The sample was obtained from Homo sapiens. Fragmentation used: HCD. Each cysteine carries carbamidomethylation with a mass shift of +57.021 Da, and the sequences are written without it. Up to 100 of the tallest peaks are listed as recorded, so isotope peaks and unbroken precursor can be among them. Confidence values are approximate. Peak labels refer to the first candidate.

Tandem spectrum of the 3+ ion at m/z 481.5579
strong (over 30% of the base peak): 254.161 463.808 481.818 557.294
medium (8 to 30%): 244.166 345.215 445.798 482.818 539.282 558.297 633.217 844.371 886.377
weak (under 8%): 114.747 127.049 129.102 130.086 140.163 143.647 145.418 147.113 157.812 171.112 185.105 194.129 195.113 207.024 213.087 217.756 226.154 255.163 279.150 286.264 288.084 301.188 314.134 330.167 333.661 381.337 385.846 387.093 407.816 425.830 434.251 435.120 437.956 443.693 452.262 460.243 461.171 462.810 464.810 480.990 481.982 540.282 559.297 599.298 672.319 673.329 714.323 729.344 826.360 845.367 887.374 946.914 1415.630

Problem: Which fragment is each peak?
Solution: y1-18 = 129.102, y1-17 = 130.086, y1 = 147.113, int(DP) = 213.087, y2-18 = 226.154, y2 = 244.166, b2 = 254.161, b2 isotope = 255.163, y5^2 = 279.150, int(DGD) = 288.084, int(PDT) = 314.134, y3 = 345.215, b4-18 = 434.251, int(M[Oxidation]DGD) = 435.120, b8^2 = 443.693, b4 = 452.262, y4 = 460.243, int(PTM[Oxidation]D) = 461.171, y5-18 = 539.282, y5-18 isotope = 540.282, y5 = 557.294, y5 isotope = 558.297, y5 2nd isotope = 559.297, b5 = 599.298, int(PTM[Oxidation]DGD) = 633.217, y6 = 672.319, b6 = 714.323, y7 = 729.344, y8-18 = 826.360, y8 = 844.371, y8 isotope = 845.367, b8 = 886.377, b8 isotope = 887.374

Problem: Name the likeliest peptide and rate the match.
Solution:
* PRPTM[Oxidation]DGDPDTPK, 99%

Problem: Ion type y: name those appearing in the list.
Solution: y1, y2, y3, y4, y5, y6, y7 and y8.

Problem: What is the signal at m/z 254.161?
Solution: m/z 254.161 = b2; the first 2 residues (PR), charge 1+.

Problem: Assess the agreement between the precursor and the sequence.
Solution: That is an error of +0.8 ppm, since the calculated m/z is 481.5575.

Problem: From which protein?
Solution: Cathelicidin antimicrobial peptide (CAMP, P49913), residues 63 to 75.